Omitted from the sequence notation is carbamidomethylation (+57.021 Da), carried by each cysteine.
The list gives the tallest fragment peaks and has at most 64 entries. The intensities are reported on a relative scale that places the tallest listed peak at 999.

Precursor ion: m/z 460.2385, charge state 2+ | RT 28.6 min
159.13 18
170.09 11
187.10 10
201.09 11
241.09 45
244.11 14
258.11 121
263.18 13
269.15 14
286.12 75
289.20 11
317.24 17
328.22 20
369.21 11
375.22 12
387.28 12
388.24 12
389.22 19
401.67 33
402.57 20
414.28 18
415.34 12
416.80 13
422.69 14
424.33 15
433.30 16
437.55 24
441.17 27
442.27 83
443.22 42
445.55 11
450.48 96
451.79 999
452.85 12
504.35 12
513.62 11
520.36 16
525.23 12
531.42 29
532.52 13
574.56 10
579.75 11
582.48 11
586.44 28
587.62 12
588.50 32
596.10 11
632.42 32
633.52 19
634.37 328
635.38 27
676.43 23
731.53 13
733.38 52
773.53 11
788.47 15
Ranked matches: {"WVNMIEK": "very strong"}
Chemical formula: C42H66N10O11S
Share of listed intensity explained: 25%
Backbone bonds with an ion: 3 of 6
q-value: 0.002
Precursor neutral mass: 918.462 Da
Peak labels:
159.13 18 unknown
170.09 11 unknown
187.10 10 unknown
201.09 11 unknown
241.09 45 unknown
244.11 14 unknown
258.11 121 a2 or y2-H2O
263.18 13 unknown
269.15 14 unknown
286.12 75 b2
289.20 11 unknown
317.24 17 unknown
328.22 20 unknown
369.21 11 unknown
375.22 12 unknown
387.28 12 unknown
388.24 12 unknown
389.22 19 unknown
401.67 33 unknown
402.57 20 unknown
414.28 18 unknown
415.34 12 unknown
416.80 13 unknown
422.69 14 unknown
424.33 15 unknown
433.30 16 unknown
437.55 24 unknown
441.17 27 unknown
442.27 83 unknown
443.22 42 unknown
445.55 11 unknown
450.48 96 unknown
451.79 999 unknown
452.85 12 unknown
504.35 12 unknown
513.62 11 unknown
520.36 16 unknown
525.23 12 unknown
531.42 29 b4
532.52 13 b4 13C
574.56 10 unknown
579.75 11 unknown
582.48 11 unknown
586.44 28 unknown
587.62 12 unknown
588.50 32 unknown
596.10 11 unknown
632.42 32 unknown
633.52 19 unknown
634.37 328 y5
635.38 27 y5 13C
676.43 23 unknown
731.53 13 unknown
733.38 52 y6
773.53 11 unknown
788.47 15 unknown

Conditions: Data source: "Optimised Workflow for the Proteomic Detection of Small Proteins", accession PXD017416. Taxon: Bacillus subtilis subsp. subtilis str. 168. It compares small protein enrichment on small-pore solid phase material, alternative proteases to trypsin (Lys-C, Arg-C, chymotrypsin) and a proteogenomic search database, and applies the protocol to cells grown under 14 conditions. Recorded for this sample: strain: 168 trp+; material: cells (intracellular proteins); extract: Lys-C digest; method: LTQ Orbitrap Elite, CID. enzyme=trypsin. These are CID spectra. Fragment masses are of low resolution, good to about 0.5 m/z.